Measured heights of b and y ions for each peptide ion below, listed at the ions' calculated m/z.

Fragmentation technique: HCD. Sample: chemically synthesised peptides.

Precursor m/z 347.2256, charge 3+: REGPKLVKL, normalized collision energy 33
- 132.102 (26) <y1+>
- 260.197 (28) <y2+>
- 284.664 (8) <b5++>
- 286.151 (17) <b2+>
- 341.206 (37) <b6++>
- 343.172 (100) <b3+>
- 359.265 (10) <y3+>
- 390.740 (13) <b7++>
- 440.225 (13) <b4+>
- 454.787 (2) <b8++>
- 472.349 (4) <y4+>
- 568.320 (54) <b5+>
- 600.444 (2) <y5+>
- 681.404 (22) <b6+>
- 780.473 (9) <b7+>

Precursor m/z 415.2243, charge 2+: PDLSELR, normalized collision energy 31
- 175.119 (18) <y1+>
- 213.087 (50) <b2+>
- 288.203 (33) <y2+>
- 326.171 (4) <b3+>
- 413.203 (2) <b4+>
- 417.246 (7) <y3+>
- 504.278 (33) <y4+>
- 542.246 (2) <b5+>
- 617.362 (64) <y5+>
- 732.389 (100) <y6+>

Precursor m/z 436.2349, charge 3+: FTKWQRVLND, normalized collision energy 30
- 134.045 (100) <y1+>
- 248.088 (26) <y2+>
- 249.123 (33) <b2+>
- 377.218 (7) <b3+>
- 424.232 (56) <b6++>
- 473.767 (34) <b7++>
- 529.791 (19) <y8++>
- 530.309 (40) <b8++>
- 563.298 (27) <b4+>
- 580.315 (40) <y9++>
- 587.330 (32) <b9++>
- 616.341 (13) <y5+>
- 744.400 (23) <y6+>
- 930.479 (54) <y7+>

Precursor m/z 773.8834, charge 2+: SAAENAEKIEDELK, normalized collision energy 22
- 147.113 (36) <y1+>
- 230.114 (6) <b3+>
- 260.197 (50) <y2+>
- 359.156 (7) <b4+>
- 389.239 (54) <y3+>
- 504.266 (25) <y4+>
- 544.236 (15) <b6+>
- 594.809 (17) <y10++>
- 633.309 (21) <y5+>
- 644.289 (8) <b12++>
- 659.330 (22) <y11++>
- 673.279 (7) <b7+>
- 694.849 (55) <y12++>
- 746.393 (21) <y6+>
- 874.488 (34) <y7+>
- 914.458 (8) <b9+>
- 1003.531 (25) <y8+>
- 1074.568 (6) <y9+>
- 1158.527 (100) <b11+>
- 1188.611 (7) <y10+>
- 1287.570 (38) <b12+>
- 1400.654 (22) <b13+>

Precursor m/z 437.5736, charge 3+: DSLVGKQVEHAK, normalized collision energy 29
- 147.113 (36) <y1+>
- 203.066 (20) <b2+>
- 218.150 (7) <y2+>
- 316.150 (8) <b3+>
- 355.209 (8) <y3+>
- 414.235 (3) <b8++>
- 415.219 (4) <b4+>
- 420.240 (15) <y7++>
- 448.751 (72) <y8++>
- 484.251 (9) <y4+>
- 498.285 (100) <y9++>
- 554.827 (58) <y10++>
- 583.320 (13) <y5+>
- 598.343 (10) <y11++>
- 711.378 (14) <y6+>
- 728.394 (3) <b7+>
- 896.495 (9) <y8+>

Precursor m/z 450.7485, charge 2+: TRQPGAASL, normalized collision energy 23
- 132.102 (28) <y1+>
- 219.134 (76) <y2+>
- 258.156 (5) <b2+>
- 290.171 (9) <y3+>
- 306.167 (7) <b6++>
- 341.685 (23) <b7++>
- 385.201 (58) <b8++>
- 386.215 (18) <b3+>
- 515.282 (15) <y6+>
- 540.289 (7) <b5+>
- 611.326 (37) <b6+>
- 643.341 (3) <y7+>
- 682.363 (100) <b7+>
- 769.395 (43) <b8+>